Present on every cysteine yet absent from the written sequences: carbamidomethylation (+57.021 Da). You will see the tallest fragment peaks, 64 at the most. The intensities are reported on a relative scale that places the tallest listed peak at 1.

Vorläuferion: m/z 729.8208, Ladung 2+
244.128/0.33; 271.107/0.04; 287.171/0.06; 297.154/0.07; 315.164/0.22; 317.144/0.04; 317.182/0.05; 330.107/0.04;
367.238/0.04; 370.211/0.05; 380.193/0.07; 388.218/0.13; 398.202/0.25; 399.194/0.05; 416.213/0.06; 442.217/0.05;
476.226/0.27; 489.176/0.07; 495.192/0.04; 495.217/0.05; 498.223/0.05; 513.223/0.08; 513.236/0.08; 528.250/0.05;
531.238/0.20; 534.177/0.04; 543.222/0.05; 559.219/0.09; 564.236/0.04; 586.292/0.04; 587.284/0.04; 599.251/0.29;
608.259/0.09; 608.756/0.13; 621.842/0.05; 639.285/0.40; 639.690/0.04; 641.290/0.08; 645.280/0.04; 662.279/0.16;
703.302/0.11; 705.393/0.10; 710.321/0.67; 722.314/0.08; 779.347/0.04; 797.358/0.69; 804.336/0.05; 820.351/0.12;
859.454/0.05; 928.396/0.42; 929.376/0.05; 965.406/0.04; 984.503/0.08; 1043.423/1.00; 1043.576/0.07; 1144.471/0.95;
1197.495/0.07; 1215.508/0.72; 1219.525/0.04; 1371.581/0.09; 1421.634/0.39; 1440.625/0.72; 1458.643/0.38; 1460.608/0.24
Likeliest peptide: SGVATDMSAYWDR (secure, 99%)
Calculated monoisotopic mass: 1457.6245 Da | Mass error: +1.7 ppm | Matched intensity: 68% | Bond coverage: 9 of 12 | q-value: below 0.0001 | Protein: Methyltransferase (CCNA_03610, A0A0H3CDJ7) | Protein positions: 2-14 | Neutral mass: 1457.627 Da | Order not fixed by the main ion series: G2-V3, W11-R13
Fragment annotation:
m/z 244.128: b3
m/z 287.171: a4
m/z 297.154: b4-H2O
m/z 315.164: b4
m/z 388.218: a5
m/z 398.202: b5-H2O
m/z 416.213: b5
m/z 476.226: y3
m/z 513.236: b6-H2O
m/z 531.238: b6
m/z 564.236: y9-NH3(2+)
m/z 599.251: y10-H2O(2+)
m/z 608.259: y10(2+)
m/z 608.756: y10(2+)+i
m/z 639.285: y4
m/z 662.279: b7
m/z 710.321: y5
m/z 779.347: y6-H2O
m/z 797.358: y6
m/z 820.351: b9
m/z 928.396: y7
m/z 965.406: b10-H2O
m/z 1043.423: y8
m/z 1144.471: y9
m/z 1197.495: y10-H2O
m/z 1215.508: y10
m/z 1371.581: y12

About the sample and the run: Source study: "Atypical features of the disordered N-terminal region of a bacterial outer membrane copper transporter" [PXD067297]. The analysed material came from Caulobacter vibrioides NA1000. Conditions of this sample: strain: NA1000; medium: PYE. Digestion enzyme: trypsin. Data were collected on timsTOF Pro.